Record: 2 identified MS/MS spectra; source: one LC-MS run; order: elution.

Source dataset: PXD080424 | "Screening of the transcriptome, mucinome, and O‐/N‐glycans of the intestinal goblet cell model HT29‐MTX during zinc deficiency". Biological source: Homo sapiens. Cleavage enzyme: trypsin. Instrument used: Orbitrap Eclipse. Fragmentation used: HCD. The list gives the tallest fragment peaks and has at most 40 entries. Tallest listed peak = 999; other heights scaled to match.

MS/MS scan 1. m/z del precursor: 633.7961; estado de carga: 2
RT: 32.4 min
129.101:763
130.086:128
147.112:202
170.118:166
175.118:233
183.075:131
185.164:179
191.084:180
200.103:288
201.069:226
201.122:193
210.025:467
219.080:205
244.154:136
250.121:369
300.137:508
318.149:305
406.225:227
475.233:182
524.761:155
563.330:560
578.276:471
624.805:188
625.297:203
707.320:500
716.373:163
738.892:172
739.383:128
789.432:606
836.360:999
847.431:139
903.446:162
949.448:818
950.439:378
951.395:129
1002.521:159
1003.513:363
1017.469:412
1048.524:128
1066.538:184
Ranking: {"MSVIEEGDCKR": "confident"}
Mods: none | Precursor error: +2.6 ppm
Peak assignments: y7+ = 836.36, y8+ = 949.45, b3-H2O+ = 300.14, y6+ = 707.32, y5+ = 578.28, b3+ = 318.15, y1+ = 175.12, y3+ = 406.23, b2-H2O+ = 201.07, b2+ = 219.08, y8++ = 475.23, a2+ = 191.08, y9++ = 524.76, y9+ = 1048.52

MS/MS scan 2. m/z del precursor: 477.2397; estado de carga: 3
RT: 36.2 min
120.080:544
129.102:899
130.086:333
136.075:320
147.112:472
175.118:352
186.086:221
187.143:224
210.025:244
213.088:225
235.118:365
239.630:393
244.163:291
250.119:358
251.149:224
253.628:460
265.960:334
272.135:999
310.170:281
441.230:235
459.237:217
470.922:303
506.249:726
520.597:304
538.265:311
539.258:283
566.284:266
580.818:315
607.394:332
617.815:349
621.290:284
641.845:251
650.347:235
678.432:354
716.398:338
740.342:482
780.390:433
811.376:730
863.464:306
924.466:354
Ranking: {"RDPHLACVAYER": "confident"}
Mods: none | Precursor error: +2.8 ppm
Peak assignments: b2+ = 272.14, y7+ = 811.38, b4+ = 506.25, y6+ = 740.34, b4++ = 253.63, y8+ = 924.47, y1+ = 175.12, immonium Y = 136.08, y4+ = 538.27, b5++ = 310.17